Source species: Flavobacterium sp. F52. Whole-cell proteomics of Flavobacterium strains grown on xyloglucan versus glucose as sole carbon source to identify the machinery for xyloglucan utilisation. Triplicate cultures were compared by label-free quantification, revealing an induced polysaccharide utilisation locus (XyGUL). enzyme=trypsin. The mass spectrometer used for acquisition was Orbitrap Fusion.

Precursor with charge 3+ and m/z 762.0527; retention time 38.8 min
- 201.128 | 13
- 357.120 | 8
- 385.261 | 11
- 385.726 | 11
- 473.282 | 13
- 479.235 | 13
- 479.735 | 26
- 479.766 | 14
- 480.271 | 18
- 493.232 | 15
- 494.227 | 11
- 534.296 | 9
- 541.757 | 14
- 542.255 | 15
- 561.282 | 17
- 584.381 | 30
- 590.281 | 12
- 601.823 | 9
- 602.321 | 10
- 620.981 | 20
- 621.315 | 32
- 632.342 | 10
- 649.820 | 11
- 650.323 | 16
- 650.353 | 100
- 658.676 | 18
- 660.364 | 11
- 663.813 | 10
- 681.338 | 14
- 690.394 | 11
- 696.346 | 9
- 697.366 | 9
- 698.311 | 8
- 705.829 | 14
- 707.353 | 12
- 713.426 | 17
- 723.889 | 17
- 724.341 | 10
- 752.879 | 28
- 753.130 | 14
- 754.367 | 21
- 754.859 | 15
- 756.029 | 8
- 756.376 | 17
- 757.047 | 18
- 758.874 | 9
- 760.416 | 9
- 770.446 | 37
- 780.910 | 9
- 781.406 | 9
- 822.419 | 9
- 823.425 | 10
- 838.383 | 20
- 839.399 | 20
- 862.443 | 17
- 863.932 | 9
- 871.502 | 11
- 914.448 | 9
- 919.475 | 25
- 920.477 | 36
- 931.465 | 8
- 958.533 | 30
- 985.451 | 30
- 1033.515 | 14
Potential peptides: {"FYLHYNFPPFSTGEAKPLR": "99%"}
Formula: C111H154N26O27 | Precursor error: -5.0 ppm | Cleavages seen: 14 of 18 | Observed mass: 2283.136 Da | Order not shown by the fragments: F1-Y2, A15-K16, P17-R19
Annotation: 385.26 (y3); 584.38 (y5); 713.43 (y6); 770.45 (y7); 385.73 (y7(2+)); 871.50 (y8); 958.53 (y9); 479.77 (y9(2+)); 601.82 (y11(2+)); 650.35 (y12(2+)); 723.89 (y13(2+)); 780.91 (y14(2+)); 862.44 (y15(2+)); 620.98 (y16(3+)); 658.68 (y17(3+)); 561.28 (b4); 724.34 (b5); 838.38 (b6); 985.45 (b7); 493.23 (b7(2+)); 541.76 (b8(2+)); 590.28 (b9(2+)); 663.81 (b10(2+)); 696.35 (a5); 756.38 (prec-NH3(3+)); 542.26 (b8(2+) iso1); 602.32 (y11(2+) iso1); 621.32 (y16(3+) iso1); 781.41 (y14(2+) iso1)
Further peaks fit a co-eluting peptide: DIMQNPYWAINR/2 at m/z 760.87, with 473.28 (y4); 822.42 (y6); 919.48 (y7); 1033.52 (y8)